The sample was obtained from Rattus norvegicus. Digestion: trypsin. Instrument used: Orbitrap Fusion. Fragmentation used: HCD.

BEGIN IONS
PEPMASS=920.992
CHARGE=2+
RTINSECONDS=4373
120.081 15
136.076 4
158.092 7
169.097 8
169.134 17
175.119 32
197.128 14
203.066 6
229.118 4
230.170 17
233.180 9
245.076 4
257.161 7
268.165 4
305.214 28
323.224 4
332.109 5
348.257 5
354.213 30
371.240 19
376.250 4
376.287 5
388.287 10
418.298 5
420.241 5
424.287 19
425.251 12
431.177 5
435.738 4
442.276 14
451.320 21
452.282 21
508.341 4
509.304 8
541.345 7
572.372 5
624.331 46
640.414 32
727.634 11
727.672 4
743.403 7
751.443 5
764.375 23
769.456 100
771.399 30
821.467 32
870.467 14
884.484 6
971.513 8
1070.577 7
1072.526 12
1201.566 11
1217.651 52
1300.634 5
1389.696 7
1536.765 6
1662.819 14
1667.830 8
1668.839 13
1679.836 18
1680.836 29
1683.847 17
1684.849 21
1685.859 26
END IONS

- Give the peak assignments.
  {"y1": 175.119, "y3": 371.240, "y4": 442.276, "y5": 541.345, "y6": 640.414, "y7": 769.456, "y8": 884.484, "y9": 971.513, "y10": 1070.577, "y11": 1217.651, "y13": 1389.696, "b1": 452.282, "b2": 509.304, "b3": 624.331, "b4": 771.399, "b5": 870.467, "b7": 1072.526, "b8": 1201.566, "b9": 1300.634, "y1-NH3": 158.092, "y2-NH3": 257.161, "y3-NH3": 354.213, "y4-NH3": 425.251, "y7-H2O": 751.443, "a1": 424.287, "a4": 743.403, "int. AP": 169.097, "int. PV-CO": 169.134, "int. PV": 197.128, "int. SD": 203.066, "int. EV": 229.118, "int. DE": 245.076, "int. VAP": 268.165, "int. SDE": 332.109, "int. VSDE": 431.177, "immonium F": 120.081, "intact tag": 305.214}

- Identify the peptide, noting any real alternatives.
  [+304.2071]-FGDFVSDEVVAPVR (0.99)

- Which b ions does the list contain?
  b1, b2, b3, b4, b5, b7, b8 and b9.

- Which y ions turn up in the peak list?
  y1, y3, y4, y5, y6, y7, y8, y9, y10, y11 and y13.